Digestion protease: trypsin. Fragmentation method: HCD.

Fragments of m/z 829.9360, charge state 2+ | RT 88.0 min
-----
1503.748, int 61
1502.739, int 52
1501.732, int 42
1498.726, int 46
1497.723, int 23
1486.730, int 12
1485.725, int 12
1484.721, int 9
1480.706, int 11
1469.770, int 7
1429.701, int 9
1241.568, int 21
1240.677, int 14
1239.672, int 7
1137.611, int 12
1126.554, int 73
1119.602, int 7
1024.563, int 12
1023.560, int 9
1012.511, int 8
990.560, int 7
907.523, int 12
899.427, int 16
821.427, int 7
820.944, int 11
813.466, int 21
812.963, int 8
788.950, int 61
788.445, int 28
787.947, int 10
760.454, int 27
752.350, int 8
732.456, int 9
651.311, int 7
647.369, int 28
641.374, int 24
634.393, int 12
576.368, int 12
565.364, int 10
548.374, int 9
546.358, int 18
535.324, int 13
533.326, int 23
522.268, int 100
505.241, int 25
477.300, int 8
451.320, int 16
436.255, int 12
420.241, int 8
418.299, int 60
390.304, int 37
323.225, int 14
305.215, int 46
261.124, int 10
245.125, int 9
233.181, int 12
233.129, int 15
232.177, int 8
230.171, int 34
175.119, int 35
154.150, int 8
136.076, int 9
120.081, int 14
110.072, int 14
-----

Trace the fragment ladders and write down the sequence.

The precursor, m/z 829.9360 with charge state 2+, has neutral mass 1657.857 Da.

y fragments, read from the C-terminus, starting with one water and one proton (19.018):
y1 175.119: +156.101 = R
y? 522.268: +347.149 = a gap (residues unknown)
y? 651.311: +129.043 = E
y? 899.427: +248.116 = a gap, perhaps F + T
y? 1012.511: +113.084 = L/I
y? 1126.554: +114.043 = N
The gap from the last y ion to the whole peptide (MH+) is 532.31, which corresponds to a gap, perhaps D + L/I, or E + V, or M + P, or N + N, after taking off the terminal +304.21

b series from the N-terminal end, starting value H+ (1.007):
b1 418.299: +417.292 = L/I with the terminal +304.21
b2 533.326: +115.027 = D
b3 647.369: +114.043 = N
b4 760.454: +113.085 = L/I
b5 907.523: +147.069 = F
b7 1137.611: +230.088 = a gap, perhaps E + T

The complement of y 651.311 lies 101.04 from b 907.523: T

Reading, N- to C-terminus: (+304.21)-LDNLFTE[347.149 Da]R (unresolved stretches are given as masses). Leu and Ile weigh the same, so both are written L.

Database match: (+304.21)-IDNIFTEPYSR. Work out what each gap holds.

347.149 = PYS (calculated 347.148)
Calculated mass 1657.864 Da; observed 1657.857 Da.

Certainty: fairly confident, 90%
Matched peaks: 175.12 y1; 522.27 y4; 651.31 y5; 899.43 y7; 1012.51 y8; 1126.55 y9; 418.30 b1; 533.33 b2; 647.37 b3; 760.45 b4; 907.52 b5; 1137.61 b7; 245.13 y2-NH3; 505.24 y4-NH3; 990.56 b6-H2O; 1119.60 b7-H2O; 390.30 a1; 732.46 a4; 821.43 precursor-NH3++; 233.13 internal PY-CO; 261.12 internal PY; 120.08 F immonium; 136.08 Y immonium; 305.22 tag ion